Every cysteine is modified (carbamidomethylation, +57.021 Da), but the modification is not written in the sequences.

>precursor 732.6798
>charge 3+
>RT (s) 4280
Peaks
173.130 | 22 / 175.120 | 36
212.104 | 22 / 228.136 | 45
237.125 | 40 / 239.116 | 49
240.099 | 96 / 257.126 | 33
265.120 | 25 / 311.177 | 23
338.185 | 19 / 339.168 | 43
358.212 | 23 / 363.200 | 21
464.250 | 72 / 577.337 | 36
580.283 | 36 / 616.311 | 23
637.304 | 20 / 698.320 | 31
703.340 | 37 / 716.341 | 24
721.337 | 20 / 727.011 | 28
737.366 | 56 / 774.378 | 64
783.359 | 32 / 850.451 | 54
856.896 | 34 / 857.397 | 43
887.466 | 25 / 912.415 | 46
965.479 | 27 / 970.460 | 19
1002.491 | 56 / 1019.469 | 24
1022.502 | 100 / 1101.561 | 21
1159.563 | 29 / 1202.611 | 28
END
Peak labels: y1 at 175.120; int QV at 228.136; b2-H2O at 239.116; b2-NH3 at 240.099; b2 at 257.126; b3-H2O at 338.185; b3-NH3 at 339.168; y3 at 363.200; y4 at 464.250; y5 at 577.337; y10^2 at 580.283; y11^2 at 637.304; b12-H2O^2 at 721.337; p-NH3^3 at 727.011; y6 at 737.366; y13^2 at 783.359; y7 at 850.451; y14^2 at 856.896; y14^2 M+1 at 857.397; y15-NH3^2 at 912.415; y8 at 965.479; y16^2 at 970.460; b8-H2O at 1019.469; y9 at 1022.502; y10 at 1159.563
Interpretation: QQVQFYENHGDICITTSR (prob. 99%)
PTMs: only the fixed ones
Chemical formula: C93H142N28O32S
Calculated mass: 2195.0066 Da
Explained intensity: 69%
Observed mass: 2195.018 Da

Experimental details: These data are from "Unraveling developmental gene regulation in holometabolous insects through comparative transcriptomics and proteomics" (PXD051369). Taxon: Bombyx mori. Sample conditions: material: whole animal; time: egg, freshly laid (white); stage: egg. The digest was prepared with trypsin. Note that the data were acquired on Orbitrap Exploris 480 with HCD fragmentation.